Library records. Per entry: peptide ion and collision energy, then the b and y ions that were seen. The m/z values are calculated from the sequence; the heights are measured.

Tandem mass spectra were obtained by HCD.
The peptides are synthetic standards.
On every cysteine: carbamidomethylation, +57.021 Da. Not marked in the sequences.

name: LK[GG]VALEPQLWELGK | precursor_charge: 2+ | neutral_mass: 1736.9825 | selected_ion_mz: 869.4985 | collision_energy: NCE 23
#m/z|Relative|label
147.113|30|y1
204.134|130|y2
317.218|110|y3
356.229|560|b2
446.261|150|y4
455.298|580|b3
526.335|300|b4
632.340|130|y5
639.419|410|b5
711.393|40|b11 2+
745.424|60|y6
767.935|20|b12 2+
768.461|730|b6
812.956|220|y13 2+
970.536|1000|y8
993.573|30|b8
1099.578|480|y9
1106.657|80|b9
1212.662|360|y10
1283.699|700|y11
1292.736|90|b10
1382.768|790|y12
1421.779|70|b11
1534.863|60|b12
1591.884|20|b13
//

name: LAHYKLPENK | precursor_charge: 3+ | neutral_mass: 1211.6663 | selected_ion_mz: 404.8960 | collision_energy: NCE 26
#m/z|Relative|label
147.113|70|y1
185.128|110|b2
244.129|460|y4 2+
261.156|310|y2
300.671|50|y5 2+
307.176|100|b5 2+
322.187|230|b3
363.719|170|b6 2+
364.719|30|y6 2+
390.198|70|y3
412.245|20|b7 2+
446.250|100|y7 2+
476.766|40|b8 2+
485.251|110|b4
487.251|1000|y4
514.780|510|y8 2+
533.788|20|b9 2+
550.298|450|y9 2+
600.335|150|y5
613.346|230|b5
726.430|60|b6
728.430|90|y6
891.493|150|y7
//

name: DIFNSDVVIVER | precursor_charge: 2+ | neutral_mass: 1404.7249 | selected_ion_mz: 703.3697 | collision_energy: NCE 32
#m/z|Relative|label
175.119|220|y1
229.118|540|b2
304.162|150|y2
376.187|110|b3
403.230|350|y3
490.230|40|b4
516.314|470|y4
577.262|40|b5
615.382|760|y5
692.289|30|b6
714.451|530|y6
791.357|30|b7
829.478|550|y7
890.425|20|b8
916.510|1000|y8
1030.553|950|y9
1177.621|450|y10
//

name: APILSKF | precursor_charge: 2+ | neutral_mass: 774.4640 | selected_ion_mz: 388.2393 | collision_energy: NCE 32
#m/z|Relative|label
166.086|720|y1
169.097|940|b2
282.181|130|b3
294.181|780|y2
352.721|820|y6 2+
381.213|980|y3
494.297|1000|y4
607.381|670|y5
704.434|150|y6
//

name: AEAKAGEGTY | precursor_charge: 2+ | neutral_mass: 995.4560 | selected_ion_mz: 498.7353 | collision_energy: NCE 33
#m/z|Relative|label
182.081|1000|y1
201.087|480|b2
272.124|70|b3
283.129|180|y2
471.256|80|b5
528.278|40|b6
657.320|50|b7
714.342|150|b8
725.346|170|y7
796.384|640|y8
815.389|170|b9
925.426|90|y9
//

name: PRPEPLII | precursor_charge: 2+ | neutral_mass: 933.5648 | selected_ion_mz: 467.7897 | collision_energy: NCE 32
#m/z|Relative|label
132.102|220|y1
240.632|20|b4 2+
245.186|120|y2
254.161|20|b2
289.158|70|b5 2+
345.700|30|b6 2+
402.242|30|b7 2+
480.257|290|b4
577.309|100|b5
690.393|1000|b6
803.477|310|b7
//

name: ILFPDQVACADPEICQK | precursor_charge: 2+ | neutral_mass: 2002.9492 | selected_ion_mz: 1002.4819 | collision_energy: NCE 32
#m/z|Relative|label
147.113|60|y1
227.175|390|b2
275.171|40|y2
374.244|30|b3
435.202|330|y3
548.286|160|y4
677.329|40|y5
774.381|1000|y6
815.864|110|y14 2+
889.408|280|y7
960.445|150|y8
1120.476|270|y9
1191.513|400|y10
1290.582|140|y11
1418.640|40|y12
1533.667|80|y13
1630.720|160|y14
//

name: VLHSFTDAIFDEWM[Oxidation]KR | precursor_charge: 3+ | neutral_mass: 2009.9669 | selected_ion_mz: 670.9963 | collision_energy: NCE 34
#m/z|Relative|label
175.119|688|y1
213.160|140|b2
303.214|258|y2
318.668|129|y4 2+
350.219|527|b3
383.189|151|y5 2+
400.701|129|b7 2+
436.219|108|b8 2+
437.251|161|b4
440.703|108|y6 2+
450.249|161|y3
514.237|344|y7 2+
566.295|97|b10 2+
570.779|129|y8 2+
584.319|172|b5
606.298|86|y9 2+
636.329|355|y4
685.367|118|b6
714.335|108|y11 2+
765.371|495|y5
787.869|151|y12 2+
800.394|527|b7
831.385|312|y13 2+
871.431|989|b8
880.398|817|y6
899.914|97|y14 2+
984.515|237|b9
1027.467|1000|y7
1140.551|108|y8
1211.588|97|y9
//